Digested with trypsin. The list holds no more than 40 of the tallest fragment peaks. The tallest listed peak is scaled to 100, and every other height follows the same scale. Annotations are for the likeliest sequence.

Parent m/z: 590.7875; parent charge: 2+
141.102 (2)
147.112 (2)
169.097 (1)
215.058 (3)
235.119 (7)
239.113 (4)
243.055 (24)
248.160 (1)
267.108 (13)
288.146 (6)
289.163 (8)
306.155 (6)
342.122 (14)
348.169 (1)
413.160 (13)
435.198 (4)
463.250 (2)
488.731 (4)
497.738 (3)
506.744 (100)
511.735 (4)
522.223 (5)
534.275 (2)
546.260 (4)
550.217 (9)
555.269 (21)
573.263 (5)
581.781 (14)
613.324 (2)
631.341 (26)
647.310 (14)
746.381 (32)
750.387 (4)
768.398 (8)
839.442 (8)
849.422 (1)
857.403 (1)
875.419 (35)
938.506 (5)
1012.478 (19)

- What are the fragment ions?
  289.163	y2
546.260	y4
647.310	y5
746.381	y6
875.419	y7
1012.478	y8
506.744	y8(2+)
555.269	y9(2+)
169.097	b2
306.155	b3
435.198	b4
857.403	y7-H2O
497.738	y8-H2O(2+)
288.146	b3-H2O
141.102	a2
581.781	parent-H2O(2+)
235.119	internal-PH
239.113	internal-HE-CO
267.108	internal-HE

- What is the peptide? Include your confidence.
  #1 APHEVTQENR (99%)

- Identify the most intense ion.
  Assignment for m/z 506.744: y8(2+), i.e. the last 8 residues (HEVTQENR), charge 2+.

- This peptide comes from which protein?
  Exportin-2 (CAS, Q9ZPY7), residues 719 to 728 (shared; other genes: 1).

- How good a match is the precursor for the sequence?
  The m/z calculates to 590.7889, so the error is -2.4 ppm.

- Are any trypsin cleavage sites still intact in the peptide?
  No.